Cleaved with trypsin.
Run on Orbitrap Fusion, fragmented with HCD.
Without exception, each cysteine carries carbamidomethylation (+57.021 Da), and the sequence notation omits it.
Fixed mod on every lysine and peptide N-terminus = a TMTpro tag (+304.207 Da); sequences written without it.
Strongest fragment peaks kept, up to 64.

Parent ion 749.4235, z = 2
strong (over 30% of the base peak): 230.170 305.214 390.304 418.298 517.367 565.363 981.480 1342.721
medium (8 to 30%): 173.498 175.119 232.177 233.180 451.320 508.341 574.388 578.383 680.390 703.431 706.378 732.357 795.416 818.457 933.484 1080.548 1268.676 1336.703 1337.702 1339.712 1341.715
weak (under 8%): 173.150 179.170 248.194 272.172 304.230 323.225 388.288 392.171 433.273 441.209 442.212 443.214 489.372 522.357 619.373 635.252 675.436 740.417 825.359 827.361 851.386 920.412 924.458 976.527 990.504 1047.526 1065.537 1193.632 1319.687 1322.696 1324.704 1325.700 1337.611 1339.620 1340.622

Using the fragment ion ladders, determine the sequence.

Precursor: m/z 749.4235; charge: 2+; neutral mass: 1496.832 Da.

y series from the C-terminal end, starting value H2O + H+ (19.018):
y1 451.320: +432.302 = K(+304.21)
y2 508.341: +57.021 = G
y3 565.363: +57.022 = G
y4 680.390: +115.027 = D
y5 795.416: +115.026 = D
y6 924.458: +129.042 = E
y7 981.480: +57.022 = G
y8 1080.548: +99.068 = V
Whole peptide (MH+) minus the last y ion: 417.29 = L/I with the terminal +304.21

b-ion series, N-terminus onward, starting at 1.007 (a proton):
b1 418.298: +417.291 = L/I with the terminal +304.21
b2 517.367: +99.069 = V
b3 574.388: +57.021 = G
b4 703.431: +129.043 = E
b5 818.457: +115.026 = D
b6 933.484: +115.027 = D
b7 990.504: +57.020 = G
b8 1047.526: +57.022 = G
From the last b ion up to MH+ less water: 432.30 = K(+304.21)

Spectrum assigned to IVGEDDGGK (calc. 1496.833 Da). The ladders do not distinguish L from I.

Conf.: 0.99
Peaks accounted for: 451.320 (y1), 508.341 (y2), 565.363 (y3), 680.390 (y4), 795.416 (y5), 924.458 (y6), 981.480 (y7), 1080.548 (y8), 418.298 (b1), 517.367 (b2), 574.388 (b3), 703.431 (b4), 818.457 (b5), 933.484 (b6), 990.504 (b7), 1047.526 (b8), 390.304 (a1), 489.372 (a2), 675.436 (a4), 740.417 (parent-18^2), 305.214 (intact tag)